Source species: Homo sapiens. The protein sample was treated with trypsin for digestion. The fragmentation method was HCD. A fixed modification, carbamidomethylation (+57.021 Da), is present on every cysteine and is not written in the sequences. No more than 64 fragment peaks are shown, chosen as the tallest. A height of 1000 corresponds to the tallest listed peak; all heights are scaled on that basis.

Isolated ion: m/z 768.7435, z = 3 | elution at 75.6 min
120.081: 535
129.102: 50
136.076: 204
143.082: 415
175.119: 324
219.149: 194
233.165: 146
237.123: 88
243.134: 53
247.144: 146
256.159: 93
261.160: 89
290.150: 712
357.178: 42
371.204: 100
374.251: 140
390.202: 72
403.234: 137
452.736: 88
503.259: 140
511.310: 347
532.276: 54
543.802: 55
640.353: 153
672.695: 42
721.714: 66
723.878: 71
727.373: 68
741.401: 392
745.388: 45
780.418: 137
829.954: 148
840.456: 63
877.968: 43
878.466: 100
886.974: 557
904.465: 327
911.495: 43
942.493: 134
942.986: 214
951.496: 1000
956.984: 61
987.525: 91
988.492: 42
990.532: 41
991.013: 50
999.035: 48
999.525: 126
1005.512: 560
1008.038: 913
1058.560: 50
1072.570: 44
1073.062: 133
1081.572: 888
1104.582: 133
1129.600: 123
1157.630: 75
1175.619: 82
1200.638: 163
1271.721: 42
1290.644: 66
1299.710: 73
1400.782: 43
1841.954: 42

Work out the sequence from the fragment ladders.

Precursor m/z 768.7435 at 3+ works out to 2303.209 Da neutral mass.

With water plus a proton (19.018) as the starting point, the y ladder from the C-terminus reads:
y1 175.119: +156.101 = R
y3 374.251: +199.132 = a gap that may be A + K (this step gives no order)
y4 511.310: +137.059 = H
y5 640.353: +129.043 = E
y6 741.401: +101.048 = T
y7 904.465: +163.064 = Y
y8 1005.512: +101.047 = T
y9 1104.582: +99.070 = V
y10 1175.619: +71.037 = A
y11 1290.644: +115.025 = D
How far from the last y ion to MH+? 1013.57 = a gap, left open

b ladder, read from the N-terminal end, beginning with a proton (1.007):
b(n) 143.082: +142.075 = a gap consistent with A + A
b(n) 290.150: +147.068 = F
b(n) 403.234: +113.084 = L/I
b(n) 532.276: +129.042 = E
b(n) 745.388: +213.112 = a gap that may be G + R, or N + V (this step gives no order)
b(n) 1129.600: +384.212 = a gap, left open
b(n) 1200.638: +71.038 = A
b(n) 1299.710: +99.072 = V

Joining the ladders at b 745.388 and y 1290.644: 269.19 = a gap that may be L/I + R (this step gives no order)

From these steps alone: [gap 142.075]FLE[gap 213.112][gap 269.19]DAVTYTEH[gap 199.132]R. Mass does not tell L from I, so L stands for either.

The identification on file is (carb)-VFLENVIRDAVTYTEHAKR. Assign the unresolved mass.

The gap of 142.075 is (carb)-V, calculated 142.074.
The gap of 213.112 is NV, calculated 213.111.
The gap of 269.19 is IR, calculated 269.185.
The gap of 199.132 is AK, calculated 199.132.
Its calculated mass is 2303.202 Da, and the precursor gives 2303.209.

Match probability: 99%
Peak annotations: 120.081 Imm-F, 136.076 Imm-Y, 143.082 b1, 175.119 y1, 233.165 int FL-CO, 243.134 int LE, 256.159 y4^2, 261.160 int FL, 290.150 b2, 357.178 int LEN, 371.204 y6^2, 374.251 y3, 390.202 int FLE, 403.234 b3, 452.736 y7^2, 503.259 y8^2, 511.310 y4, 532.276 b4, 640.353 y5, 723.878 y12^2, 727.373 b6-H2O, 741.401 y6, 745.388 b6, 780.418 y13^2, 829.954 y14^2, 840.456 b7-H2O, 877.968 y15-H2O^2, 878.466 y15-NH3^2, 886.974 y15^2, 904.465 y7, 942.493 y16-H2O^2, 942.986 y16-NH3^2, 951.496 y16^2, 956.984 b16-H2O^2, 988.492 y8-NH3, 999.035 y17-H2O^2, 999.525 y17-NH3^2, 1005.512 y8, 1008.038 y17^2, 1072.570 y18-H2O^2, 1073.062 y18-NH3^2, 1081.572 y18^2, 1104.582 y9, 1129.600 b9, 1175.619 y10, 1200.638 b10, 1290.644 y11, 1299.710 b11